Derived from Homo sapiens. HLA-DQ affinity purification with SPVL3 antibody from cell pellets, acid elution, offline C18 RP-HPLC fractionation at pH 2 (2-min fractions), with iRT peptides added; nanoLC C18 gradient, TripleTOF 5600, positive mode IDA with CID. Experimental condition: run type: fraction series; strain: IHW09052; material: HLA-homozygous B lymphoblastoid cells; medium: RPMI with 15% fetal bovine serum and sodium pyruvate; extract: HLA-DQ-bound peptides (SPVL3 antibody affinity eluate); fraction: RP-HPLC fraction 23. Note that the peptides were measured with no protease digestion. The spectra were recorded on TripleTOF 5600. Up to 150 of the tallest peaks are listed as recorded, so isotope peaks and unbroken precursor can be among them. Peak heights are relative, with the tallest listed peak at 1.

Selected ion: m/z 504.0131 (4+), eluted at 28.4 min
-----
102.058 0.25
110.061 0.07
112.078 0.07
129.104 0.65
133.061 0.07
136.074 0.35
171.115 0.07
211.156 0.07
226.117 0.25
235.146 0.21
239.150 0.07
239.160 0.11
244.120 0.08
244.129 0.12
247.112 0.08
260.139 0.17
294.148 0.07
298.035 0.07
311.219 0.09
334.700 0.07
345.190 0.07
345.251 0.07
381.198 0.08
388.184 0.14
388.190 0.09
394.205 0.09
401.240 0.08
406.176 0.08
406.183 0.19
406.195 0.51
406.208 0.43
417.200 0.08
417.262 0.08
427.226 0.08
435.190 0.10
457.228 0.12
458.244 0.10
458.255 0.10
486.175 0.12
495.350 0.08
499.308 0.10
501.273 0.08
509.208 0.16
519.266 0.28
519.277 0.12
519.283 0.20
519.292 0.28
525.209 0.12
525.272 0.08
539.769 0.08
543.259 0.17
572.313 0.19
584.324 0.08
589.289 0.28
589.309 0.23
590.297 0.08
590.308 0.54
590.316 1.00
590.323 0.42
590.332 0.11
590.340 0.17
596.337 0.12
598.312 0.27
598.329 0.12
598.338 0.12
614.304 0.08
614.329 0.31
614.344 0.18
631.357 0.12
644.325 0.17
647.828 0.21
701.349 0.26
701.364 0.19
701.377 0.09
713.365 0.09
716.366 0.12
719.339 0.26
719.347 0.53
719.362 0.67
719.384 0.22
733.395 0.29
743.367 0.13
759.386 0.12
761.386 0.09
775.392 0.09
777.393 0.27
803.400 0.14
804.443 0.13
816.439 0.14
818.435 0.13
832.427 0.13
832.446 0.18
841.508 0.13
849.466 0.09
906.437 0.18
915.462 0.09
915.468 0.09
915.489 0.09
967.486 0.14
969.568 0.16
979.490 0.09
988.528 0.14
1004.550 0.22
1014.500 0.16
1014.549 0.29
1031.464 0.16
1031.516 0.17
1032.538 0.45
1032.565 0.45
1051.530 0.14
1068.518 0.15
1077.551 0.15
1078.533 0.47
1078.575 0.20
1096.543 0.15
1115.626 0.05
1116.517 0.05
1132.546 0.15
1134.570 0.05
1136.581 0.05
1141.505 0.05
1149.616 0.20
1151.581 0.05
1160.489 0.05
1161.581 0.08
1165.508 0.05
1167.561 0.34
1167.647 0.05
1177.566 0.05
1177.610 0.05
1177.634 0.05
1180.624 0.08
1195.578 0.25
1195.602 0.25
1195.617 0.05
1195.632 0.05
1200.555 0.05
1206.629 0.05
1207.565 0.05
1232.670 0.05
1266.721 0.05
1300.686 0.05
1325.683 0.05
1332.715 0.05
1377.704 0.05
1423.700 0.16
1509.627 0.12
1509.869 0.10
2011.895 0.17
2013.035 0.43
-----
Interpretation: DRVKDFATVYVEAIKDSG (high)
Molecular formula: C89H141N23O30 | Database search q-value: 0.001 | Protein: Apolipoprotein A-I (APOA1, P15497) | Residues: 32-49 | Organism: Bos taurus | Measured neutral mass: 2012.023 Da | Residues whose order the peaks leave open: D1-K4, T8-V9, K15-G18
Fragment annotation: imm(Y) (136.074), y5 2+ (260.139), b6 2+ (381.198), y4-H2O (388.184), y4 (406.195), int. DFAT (435.190), b8-H2O 2+ (458.244), b4 (499.308), y5-H2O (501.273), y5 (519.277), y6-H2O (572.313), b10-H2O 2+ (589.309), y6 (590.316), b10 2+ (598.312), b5 (614.329), y7-H2O (701.349), y7 (719.362), a6 (733.395), b6 (761.386), y8 (818.435), b7 (832.427), b8-H2O (915.468), a9 (1004.550), b9-H2O (1014.549), b9 (1032.538), b10-H2O (1177.610), b10 (1195.602), b12 (1423.700), precursor (2013.035)